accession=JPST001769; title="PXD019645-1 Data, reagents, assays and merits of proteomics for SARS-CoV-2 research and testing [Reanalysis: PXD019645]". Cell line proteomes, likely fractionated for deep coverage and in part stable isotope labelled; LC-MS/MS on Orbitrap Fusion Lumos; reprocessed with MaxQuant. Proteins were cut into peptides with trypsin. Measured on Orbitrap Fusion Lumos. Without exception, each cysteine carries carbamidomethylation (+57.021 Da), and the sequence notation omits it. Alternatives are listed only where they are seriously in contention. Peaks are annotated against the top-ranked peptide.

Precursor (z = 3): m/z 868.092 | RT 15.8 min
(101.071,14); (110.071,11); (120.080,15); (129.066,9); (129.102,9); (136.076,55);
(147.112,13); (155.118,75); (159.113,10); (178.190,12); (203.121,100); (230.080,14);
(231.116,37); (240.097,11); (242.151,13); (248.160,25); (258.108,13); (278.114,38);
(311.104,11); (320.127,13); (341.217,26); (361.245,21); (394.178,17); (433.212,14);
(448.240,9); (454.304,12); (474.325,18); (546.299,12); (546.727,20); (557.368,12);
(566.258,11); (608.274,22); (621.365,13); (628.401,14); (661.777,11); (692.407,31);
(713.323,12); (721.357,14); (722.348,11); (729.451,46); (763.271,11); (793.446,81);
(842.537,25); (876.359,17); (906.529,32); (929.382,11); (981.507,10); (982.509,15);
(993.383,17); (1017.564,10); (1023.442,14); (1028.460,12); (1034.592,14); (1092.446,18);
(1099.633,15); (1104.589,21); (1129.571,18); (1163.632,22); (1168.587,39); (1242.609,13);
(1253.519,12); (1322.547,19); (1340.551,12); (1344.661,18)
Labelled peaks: imm. Q (101.07) | imm. H (110.07) | imm. F (120.08) | y(1)-H2O (129.10) | imm. Y (136.08) | y(1) (147.11) | a(2) (203.12) | b(2) (231.12) | internal EQ-H2O (240.10) | internal QI (242.15) | y(2) (248.16) | internal EQ (258.11) | internal YM[Oxidation] (311.10) | internal TAM[Oxidation] (320.13) | y(3) (361.25) | b(3) (394.18) | internal ITAM[Oxidation] (433.21) | y(4) (474.33) | y(5)-CH4SO (557.37) | y(5) (621.37) | y(6)-CH4SO (628.40) | b(11)-H2O(2+) (661.78) | y(6) (692.41) | y(7)-CH4SO (729.45) | y(7) (793.45) | y(8)-CH4SO (842.54) | y(8) (906.53) | b(8)-CH4SO (929.38) | b(8) (993.38) | y(9)-NH3 (1017.56) | y(9) (1034.59) | y(10)-CH4SO (1099.63) | y(10) (1163.63) | b(10) (1253.52) | b(11)-H2O (1322.55) | b(11) (1340.55)
Candidate peptides:
1. VMYM[Oxidation]GEEHLFSVEQITAM[Oxidation]LLTK: near certain, 99%
Mods: oxidation on M4 and oxidation on M18; Chemical formula: C115H184N26O36S3; Theoretical neutral mass: 2601.2529 Da; Bond coverage: 15 of 21; Measured neutral mass: 2601.254 Da